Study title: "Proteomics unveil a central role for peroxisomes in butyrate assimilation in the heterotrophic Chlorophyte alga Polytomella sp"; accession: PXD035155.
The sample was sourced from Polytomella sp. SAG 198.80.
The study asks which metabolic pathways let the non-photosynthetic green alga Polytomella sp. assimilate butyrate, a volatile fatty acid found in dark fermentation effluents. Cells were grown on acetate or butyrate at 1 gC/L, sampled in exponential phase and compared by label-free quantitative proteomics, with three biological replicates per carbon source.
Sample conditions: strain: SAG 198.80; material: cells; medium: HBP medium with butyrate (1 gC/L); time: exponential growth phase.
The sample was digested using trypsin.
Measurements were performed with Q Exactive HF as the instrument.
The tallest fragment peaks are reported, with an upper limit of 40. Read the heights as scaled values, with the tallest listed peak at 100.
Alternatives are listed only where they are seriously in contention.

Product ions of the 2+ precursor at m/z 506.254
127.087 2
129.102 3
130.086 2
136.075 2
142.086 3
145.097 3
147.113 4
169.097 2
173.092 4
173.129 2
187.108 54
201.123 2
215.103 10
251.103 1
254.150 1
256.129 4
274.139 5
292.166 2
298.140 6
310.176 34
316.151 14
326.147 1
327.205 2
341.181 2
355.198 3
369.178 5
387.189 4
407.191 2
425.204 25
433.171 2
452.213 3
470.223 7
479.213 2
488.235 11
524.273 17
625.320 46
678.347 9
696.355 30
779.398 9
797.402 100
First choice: DVTATVDYK (0.99)
Mods: none; Calculated monoisotopic mass: 1010.4920 Da; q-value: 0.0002; From protein: Uncharacterized protein (PPAR00522_LOCUS17673, A0A7S0VB51); Measured neutral mass: 1010.493 Da; Order taken from the database: D1-V2
Peak labels: 147.113 = y1 +K | 310.176 = y2 +Y | 425.204 = y3 +D | 524.273 = y4 +V | 625.320 = y5 +T | 696.355 = y6 +A | 797.402 = y7 +T | 215.103 = b2 +DV | 316.151 = b3 +T | 387.189 = b4 +A | 488.235 = b5 +T | 129.102 = y1-H2O | 130.086 = y1-NH3 | 292.166 = y2-H2O | 407.191 = y3-H2O | 678.347 = y6-H2O | 779.398 = y7-H2O | 298.140 = b3-H2O | 369.178 = b4-H2O | 470.223 = b5-H2O | 187.108 = a2 | 145.097 = TA-CO internal | 173.092 = TA internal | 173.129 = VT-CO internal | 201.123 = VT internal | 256.129 = TAT-H2O internal | 274.139 = TAT internal | 479.213 = TVDY internal | 136.075 = imm Y